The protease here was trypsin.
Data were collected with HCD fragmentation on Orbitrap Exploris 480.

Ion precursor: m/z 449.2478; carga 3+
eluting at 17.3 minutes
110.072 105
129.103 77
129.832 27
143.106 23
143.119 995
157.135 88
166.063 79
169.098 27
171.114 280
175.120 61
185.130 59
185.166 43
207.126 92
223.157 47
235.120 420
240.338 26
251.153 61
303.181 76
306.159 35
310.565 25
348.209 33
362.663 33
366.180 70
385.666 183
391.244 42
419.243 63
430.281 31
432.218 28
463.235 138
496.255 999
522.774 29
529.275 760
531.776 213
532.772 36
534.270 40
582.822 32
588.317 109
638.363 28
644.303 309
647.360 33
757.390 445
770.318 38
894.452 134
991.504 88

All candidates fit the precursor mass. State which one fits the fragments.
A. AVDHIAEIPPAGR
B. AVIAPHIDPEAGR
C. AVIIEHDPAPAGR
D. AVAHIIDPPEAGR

The peptide is AVIAPHIDPEAGR (B).

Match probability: 99%
Explained peaks: Imm-H = 110.07 | a2 = 143.12 | internal IA-CO = 157.14 | internal AP = 169.10 | b2 = 171.11 | y1 = 175.12 | internal IA = 185.13 | internal PH-CO = 207.13 | internal HI-CO = 223.16 | internal PH = 235.12 | internal HI = 251.15 | y3 = 303.18 | internal APH = 306.16 | internal HID = 366.18 | internal IAPH = 419.24 | y4 = 432.22 | internal PHID = 463.24 | y9²⁺ = 496.26 | y10-H2O²⁺ = 522.77 | y5 = 529.28 | y10²⁺ = 531.78 | y11²⁺ = 588.32 | y6 = 644.30 | y7 = 757.39 | y8 = 894.45 | y9 = 991.50